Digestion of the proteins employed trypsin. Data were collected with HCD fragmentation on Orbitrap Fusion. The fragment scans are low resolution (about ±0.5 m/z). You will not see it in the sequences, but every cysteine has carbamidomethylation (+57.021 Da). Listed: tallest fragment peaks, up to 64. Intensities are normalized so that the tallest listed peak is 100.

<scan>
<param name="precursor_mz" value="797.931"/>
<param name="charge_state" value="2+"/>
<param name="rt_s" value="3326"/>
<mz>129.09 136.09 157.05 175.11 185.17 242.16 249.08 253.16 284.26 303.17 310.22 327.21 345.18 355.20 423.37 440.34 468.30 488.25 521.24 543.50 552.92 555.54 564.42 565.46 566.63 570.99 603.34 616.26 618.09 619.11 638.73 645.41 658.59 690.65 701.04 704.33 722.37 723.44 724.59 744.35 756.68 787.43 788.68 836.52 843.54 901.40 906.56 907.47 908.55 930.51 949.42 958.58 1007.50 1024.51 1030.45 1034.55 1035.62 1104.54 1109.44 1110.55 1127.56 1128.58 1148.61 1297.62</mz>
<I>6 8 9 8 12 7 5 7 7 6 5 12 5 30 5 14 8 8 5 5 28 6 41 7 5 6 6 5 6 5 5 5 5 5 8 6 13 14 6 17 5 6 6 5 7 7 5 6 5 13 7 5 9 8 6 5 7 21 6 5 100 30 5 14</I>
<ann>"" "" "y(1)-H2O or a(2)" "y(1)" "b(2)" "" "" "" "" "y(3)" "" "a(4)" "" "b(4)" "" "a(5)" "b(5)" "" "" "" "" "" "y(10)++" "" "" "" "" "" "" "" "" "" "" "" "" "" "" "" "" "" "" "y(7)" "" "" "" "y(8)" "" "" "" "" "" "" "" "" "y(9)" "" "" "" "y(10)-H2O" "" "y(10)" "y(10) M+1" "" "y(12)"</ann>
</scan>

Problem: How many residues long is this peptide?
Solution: The peptide is 15 residues long.

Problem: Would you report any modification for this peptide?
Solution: No modifications to list.

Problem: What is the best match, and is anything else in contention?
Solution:
  ALLGLPENQQVEGAR (0.99)

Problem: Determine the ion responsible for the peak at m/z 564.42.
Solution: m/z: 564.42 | Ion: y(10)++ | Description: the last 10 residues (PENQQVEGAR), charge 2+

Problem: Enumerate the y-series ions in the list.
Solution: y1, y3, y7, y8, y9, y10 and y12.

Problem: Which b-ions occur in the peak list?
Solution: b2, b4 and b5.

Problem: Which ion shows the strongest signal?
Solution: The peak at m/z 1127.56 belongs to y(10), i.e. the last 10 residues (PENQQVEGAR), charge 1+.